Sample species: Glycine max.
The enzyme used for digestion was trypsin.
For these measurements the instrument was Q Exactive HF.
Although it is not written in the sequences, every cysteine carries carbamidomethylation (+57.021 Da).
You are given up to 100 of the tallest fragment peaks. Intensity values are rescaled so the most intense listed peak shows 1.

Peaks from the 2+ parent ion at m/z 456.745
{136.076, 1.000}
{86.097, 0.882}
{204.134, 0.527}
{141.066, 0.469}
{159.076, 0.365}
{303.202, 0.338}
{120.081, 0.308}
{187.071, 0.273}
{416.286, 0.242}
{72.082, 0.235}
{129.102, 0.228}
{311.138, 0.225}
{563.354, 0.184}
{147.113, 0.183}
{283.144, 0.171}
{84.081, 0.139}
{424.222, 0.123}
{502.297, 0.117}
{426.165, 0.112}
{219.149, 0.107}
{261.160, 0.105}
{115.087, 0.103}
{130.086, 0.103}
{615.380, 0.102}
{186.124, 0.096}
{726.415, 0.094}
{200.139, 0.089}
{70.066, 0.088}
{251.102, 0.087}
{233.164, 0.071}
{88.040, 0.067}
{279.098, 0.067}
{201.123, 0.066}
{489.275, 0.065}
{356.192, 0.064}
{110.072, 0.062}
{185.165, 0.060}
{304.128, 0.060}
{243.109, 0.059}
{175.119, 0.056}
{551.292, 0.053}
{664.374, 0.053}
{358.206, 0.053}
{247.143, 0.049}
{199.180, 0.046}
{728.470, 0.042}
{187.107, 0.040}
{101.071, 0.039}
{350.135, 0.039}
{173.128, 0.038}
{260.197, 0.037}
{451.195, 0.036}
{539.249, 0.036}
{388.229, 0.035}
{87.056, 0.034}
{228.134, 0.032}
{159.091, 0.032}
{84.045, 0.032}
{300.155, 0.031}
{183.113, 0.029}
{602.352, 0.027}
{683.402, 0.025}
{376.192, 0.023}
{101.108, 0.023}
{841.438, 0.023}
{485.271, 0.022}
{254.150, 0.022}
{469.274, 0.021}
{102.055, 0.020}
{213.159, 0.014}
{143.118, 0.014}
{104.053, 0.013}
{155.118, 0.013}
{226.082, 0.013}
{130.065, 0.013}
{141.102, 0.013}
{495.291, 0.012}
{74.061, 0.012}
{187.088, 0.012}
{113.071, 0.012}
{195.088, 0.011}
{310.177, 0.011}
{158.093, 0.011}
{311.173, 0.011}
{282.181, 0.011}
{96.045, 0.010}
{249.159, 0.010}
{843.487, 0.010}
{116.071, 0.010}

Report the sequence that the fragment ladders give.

Neutral precursor mass: 911.475 Da, from m/z 456.745 at charge 2+.

y series, read from the C-terminus, starting from water plus a proton (19.018):
y1 147.113: +128.095 = K
y2 204.134: +57.021 = G
y3 303.202: +99.068 = V
y4 416.286: +113.084 = L/I
y5 563.354: +147.068 = F
y6 726.415: +163.061 = Y
y7 841.438: +115.023 = D
Difference between MH+ and the last y ion: 71.04 = A

b series, read from the N-terminus, starting from a proton (1.007):
b? 187.071: +186.064 = tentatively W, or A + D, or E + G, order unknown
b? 350.135: +163.064 = Y

Matched peptide: ADYFLVGK. Calculated mass: 911.475 Da. The ladders do not distinguish L from I.

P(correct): 99%
Fragment matches: imm. V at 72.08; imm. K-17 at 84.08; imm. L/I at 86.10; imm. D at 88.04; imm. K at 101.11; imm. F at 120.08; y1-18 at 129.10; y1-17 at 130.09; imm. Y at 136.08; y1 at 147.11; a2 at 159.08; internal LV-28 at 185.17; y2-18 at 186.12; b2 at 187.07; y2-17 at 187.11; y2 at 204.13; internal LV at 213.16; internal FL-28 at 233.16; internal DY-28 at 251.10; internal FL at 261.16; internal DY at 279.10; y5^2 at 282.18; internal YF-28 at 283.14; y3 at 303.20; internal YF at 311.14; b3 at 350.14; y4 at 416.29; internal YFL at 424.22; internal DYF at 426.17; internal DYFL at 539.25; y5 at 563.35; y6 at 726.42; y7 at 841.44